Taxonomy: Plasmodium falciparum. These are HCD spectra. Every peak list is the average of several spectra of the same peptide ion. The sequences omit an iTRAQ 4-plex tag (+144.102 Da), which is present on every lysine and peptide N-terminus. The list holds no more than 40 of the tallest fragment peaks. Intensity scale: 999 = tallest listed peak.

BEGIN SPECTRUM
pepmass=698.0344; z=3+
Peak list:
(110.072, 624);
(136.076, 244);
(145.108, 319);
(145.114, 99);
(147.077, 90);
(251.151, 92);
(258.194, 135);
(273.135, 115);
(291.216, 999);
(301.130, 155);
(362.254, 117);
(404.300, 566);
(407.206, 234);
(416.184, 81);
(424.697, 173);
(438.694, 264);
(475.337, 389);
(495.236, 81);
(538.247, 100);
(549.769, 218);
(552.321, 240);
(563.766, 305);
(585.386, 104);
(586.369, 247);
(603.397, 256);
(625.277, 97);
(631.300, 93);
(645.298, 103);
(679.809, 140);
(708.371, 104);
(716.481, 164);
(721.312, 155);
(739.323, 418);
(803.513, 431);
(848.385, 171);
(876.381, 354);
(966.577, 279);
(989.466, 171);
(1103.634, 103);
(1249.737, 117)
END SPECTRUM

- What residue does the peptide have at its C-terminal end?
  The residue is lysine (K).

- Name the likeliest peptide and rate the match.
  FDMSNHLHYSIQALK (confident)

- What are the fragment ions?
  - 110.072: imm. H
- 136.076: imm. Y
- 145.108: whole tag
- 251.151: HL internal
- 273.135: HY-CO internal
- 291.216: y1+
- 301.130: HY internal
- 404.300: y2+
- 407.206: b2+
- 438.694: b6++
- 475.337: y3+
- 495.236: b7++
- 538.247: b3+
- 552.321: y8++
- 563.766: b8++
- 585.386: y4-H2O+
- 586.369: y4-NH3+
- 603.397: y4+
- 625.277: b4+
- 645.298: b9++
- 679.809: b10-H2O++
- 716.481: y5+
- 721.312: b5-H2O+
- 739.323: b5+
- 803.513: y6+
- 848.385: a6+
- 876.381: b6+
- 966.577: y7+
- 989.466: b7+
- 1103.634: y8+

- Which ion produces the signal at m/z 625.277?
  The ion b4+ gives the peak at m/z 625.277; it corresponds to the first 4 residues (FDMS), charge 1+.

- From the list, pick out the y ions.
  y1, y2, y3, y4, y5, y6, y7 and y8.

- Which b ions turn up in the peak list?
  b2, b3, b4, b5, b6, b7, b8 and b9.